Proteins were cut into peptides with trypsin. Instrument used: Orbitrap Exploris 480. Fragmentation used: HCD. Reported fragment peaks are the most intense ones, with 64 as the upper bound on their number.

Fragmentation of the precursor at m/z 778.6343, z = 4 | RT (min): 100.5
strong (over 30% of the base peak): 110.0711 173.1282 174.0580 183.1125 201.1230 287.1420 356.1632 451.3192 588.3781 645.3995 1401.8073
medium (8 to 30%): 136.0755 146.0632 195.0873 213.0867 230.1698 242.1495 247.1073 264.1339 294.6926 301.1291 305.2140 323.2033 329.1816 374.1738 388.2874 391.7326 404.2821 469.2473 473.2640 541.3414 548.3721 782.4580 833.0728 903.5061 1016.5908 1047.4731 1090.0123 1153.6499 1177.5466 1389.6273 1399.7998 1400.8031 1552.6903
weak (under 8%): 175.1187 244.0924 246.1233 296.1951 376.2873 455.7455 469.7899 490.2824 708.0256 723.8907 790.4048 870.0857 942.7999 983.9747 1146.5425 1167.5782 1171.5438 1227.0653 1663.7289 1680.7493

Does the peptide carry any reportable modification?
Yes, it bears acetylation on the N-terminus and a TMTpro tag on K23.

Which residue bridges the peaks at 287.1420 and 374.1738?
The peaks are 87.0318 apart, matching serine (S) with residue mass 87.0320.

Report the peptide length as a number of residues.
Length: 23 residues.

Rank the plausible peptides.
[Acetyl]-MLSLQYPDVYRDETAVQDYHGHK[TMTpro]
Confidence: very strong
Next best: none close

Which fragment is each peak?
451.32  y1
588.38  y2
294.69  y2^2+
645.40  y3
323.20  y3^2+
782.46  y4
391.73  y4^2+
473.26  y5^2+
708.03  y15^3+
1167.58  y17^2+
833.07  y18^3+
174.06  b1
287.14  b2
374.17  b3
356.16  b3-H2O
469.25  b4-H2O
146.06  a1
173.13  LS-CO internal
183.11  LS-H2O internal
195.09  HG internal
201.12  LS internal
213.09  PD internal
242.15  LQ internal
244.09  QD internal
301.13  YH internal
329.18  SLQ internal
110.07  imm(H)
136.08  imm(Y)
305.21  tag ion

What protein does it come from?
Prolyl endopeptidase (PREP, P48147), residues 1 to 23.